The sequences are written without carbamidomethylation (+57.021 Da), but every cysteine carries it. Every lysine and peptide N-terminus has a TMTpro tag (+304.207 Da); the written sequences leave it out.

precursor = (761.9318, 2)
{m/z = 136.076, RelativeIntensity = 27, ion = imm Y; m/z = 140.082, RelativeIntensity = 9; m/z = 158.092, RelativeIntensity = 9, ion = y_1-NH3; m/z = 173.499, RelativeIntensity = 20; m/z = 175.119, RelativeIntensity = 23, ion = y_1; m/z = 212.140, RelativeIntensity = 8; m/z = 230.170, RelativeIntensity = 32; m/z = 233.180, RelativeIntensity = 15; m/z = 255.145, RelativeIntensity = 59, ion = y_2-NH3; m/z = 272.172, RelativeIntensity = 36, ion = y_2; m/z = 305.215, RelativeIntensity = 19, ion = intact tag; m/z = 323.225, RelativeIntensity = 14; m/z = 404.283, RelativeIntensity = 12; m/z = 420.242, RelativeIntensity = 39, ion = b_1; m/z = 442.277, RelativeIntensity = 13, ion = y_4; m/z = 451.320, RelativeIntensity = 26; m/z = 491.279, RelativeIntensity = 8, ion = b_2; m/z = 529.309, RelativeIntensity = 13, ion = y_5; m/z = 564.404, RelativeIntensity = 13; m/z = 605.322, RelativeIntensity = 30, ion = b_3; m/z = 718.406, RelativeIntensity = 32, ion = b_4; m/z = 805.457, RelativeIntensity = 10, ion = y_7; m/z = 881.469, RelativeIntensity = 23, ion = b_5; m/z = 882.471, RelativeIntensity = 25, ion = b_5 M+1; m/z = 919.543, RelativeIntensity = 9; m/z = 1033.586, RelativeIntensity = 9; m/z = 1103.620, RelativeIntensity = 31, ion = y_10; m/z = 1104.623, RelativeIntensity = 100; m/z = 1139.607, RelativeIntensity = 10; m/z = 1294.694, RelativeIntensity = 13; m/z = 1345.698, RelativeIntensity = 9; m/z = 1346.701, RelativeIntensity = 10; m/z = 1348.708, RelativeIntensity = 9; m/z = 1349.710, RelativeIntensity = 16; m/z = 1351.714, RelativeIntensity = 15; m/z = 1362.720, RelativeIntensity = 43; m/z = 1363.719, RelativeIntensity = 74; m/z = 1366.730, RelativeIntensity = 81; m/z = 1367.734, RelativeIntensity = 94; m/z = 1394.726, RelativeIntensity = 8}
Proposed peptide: DANLYISGLPR (confidence 99%)
Elemental formula: C62[13C]7H112N16[15N]2O20; Calculated monoisotopic mass: 1521.8476 Da; Precursor mass error: +1.0 ppm; Share of listed intensity explained: 38%; Bond coverage: 9 of 10; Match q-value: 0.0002; Protein's organism: Rattus norvegicus; Order not fixed by the main ion series: G8-L9

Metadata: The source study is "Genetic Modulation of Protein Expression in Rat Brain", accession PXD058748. The sample originates from Rattus norvegicus. Peptides were generated by digestion with trypsin. MS instrument: Orbitrap Fusion | fragmentation: HCD.